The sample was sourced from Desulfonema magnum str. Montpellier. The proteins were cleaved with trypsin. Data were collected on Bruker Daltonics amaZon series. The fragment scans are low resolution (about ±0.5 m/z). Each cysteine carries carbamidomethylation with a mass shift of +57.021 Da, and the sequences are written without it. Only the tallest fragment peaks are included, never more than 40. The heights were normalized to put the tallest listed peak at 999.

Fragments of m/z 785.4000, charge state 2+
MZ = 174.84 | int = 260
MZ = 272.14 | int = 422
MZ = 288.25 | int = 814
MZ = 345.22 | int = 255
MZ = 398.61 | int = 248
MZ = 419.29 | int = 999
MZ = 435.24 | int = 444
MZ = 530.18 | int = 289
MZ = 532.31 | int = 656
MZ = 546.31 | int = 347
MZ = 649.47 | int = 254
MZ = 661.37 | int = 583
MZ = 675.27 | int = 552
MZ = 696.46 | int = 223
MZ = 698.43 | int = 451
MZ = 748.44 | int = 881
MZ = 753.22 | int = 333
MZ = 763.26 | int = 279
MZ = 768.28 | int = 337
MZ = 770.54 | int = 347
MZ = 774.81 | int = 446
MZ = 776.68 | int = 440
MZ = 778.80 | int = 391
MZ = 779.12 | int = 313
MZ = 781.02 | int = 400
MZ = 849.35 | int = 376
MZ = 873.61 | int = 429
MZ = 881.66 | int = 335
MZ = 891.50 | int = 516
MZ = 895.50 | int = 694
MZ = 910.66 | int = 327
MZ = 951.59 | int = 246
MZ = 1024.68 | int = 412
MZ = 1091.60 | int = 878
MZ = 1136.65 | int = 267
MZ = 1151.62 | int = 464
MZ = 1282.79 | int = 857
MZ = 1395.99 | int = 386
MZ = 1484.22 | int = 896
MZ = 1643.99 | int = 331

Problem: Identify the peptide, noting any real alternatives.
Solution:
- VADFLEFSELMIR, secure

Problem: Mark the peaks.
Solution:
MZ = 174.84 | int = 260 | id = unassigned
MZ = 272.14 | int = 422 | id = unassigned
MZ = 288.25 | int = 814 | id = y2
MZ = 345.22 | int = 255 | id = unassigned
MZ = 398.61 | int = 248 | id = unassigned
MZ = 419.29 | int = 999 | id = y3
MZ = 435.24 | int = 444 | id = unassigned
MZ = 530.18 | int = 289 | id = unassigned
MZ = 532.31 | int = 656 | id = y4
MZ = 546.31 | int = 347 | id = b5
MZ = 649.47 | int = 254 | id = unassigned
MZ = 661.37 | int = 583 | id = y5
MZ = 675.27 | int = 552 | id = b6
MZ = 696.46 | int = 223 | id = unassigned
MZ = 698.43 | int = 451 | id = unassigned
MZ = 748.44 | int = 881 | id = y6
MZ = 753.22 | int = 333 | id = unassigned
MZ = 763.26 | int = 279 | id = unassigned
MZ = 768.28 | int = 337 | id = unassigned
MZ = 770.54 | int = 347 | id = unassigned
MZ = 774.81 | int = 446 | id = unassigned
MZ = 776.68 | int = 440 | id = p-H2O++
MZ = 778.80 | int = 391 | id = unassigned
MZ = 779.12 | int = 313 | id = unassigned
MZ = 781.02 | int = 400 | id = unassigned
MZ = 849.35 | int = 376 | id = unassigned
MZ = 873.61 | int = 429 | id = unassigned
MZ = 881.66 | int = 335 | id = unassigned
MZ = 891.50 | int = 516 | id = b8-H2O
MZ = 895.50 | int = 694 | id = y7
MZ = 910.66 | int = 327 | id = unassigned
MZ = 951.59 | int = 246 | id = unassigned
MZ = 1024.68 | int = 412 | id = y8
MZ = 1091.60 | int = 878 | id = unassigned
MZ = 1136.65 | int = 267 | id = unassigned
MZ = 1151.62 | int = 464 | id = b10
MZ = 1282.79 | int = 857 | id = unassigned
MZ = 1395.99 | int = 386 | id = unassigned
MZ = 1484.22 | int = 896 | id = unassigned
MZ = 1643.99 | int = 331 | id = unassigned

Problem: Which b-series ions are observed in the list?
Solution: b5, b6 and b10.

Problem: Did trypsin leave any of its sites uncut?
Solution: None present.

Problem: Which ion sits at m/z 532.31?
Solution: The peak at m/z 532.31 is the ion y4, which here means the last 4 residues (LMIR), charge 1+.

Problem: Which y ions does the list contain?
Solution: y2, y3, y4, y5, y6, y7 and y8.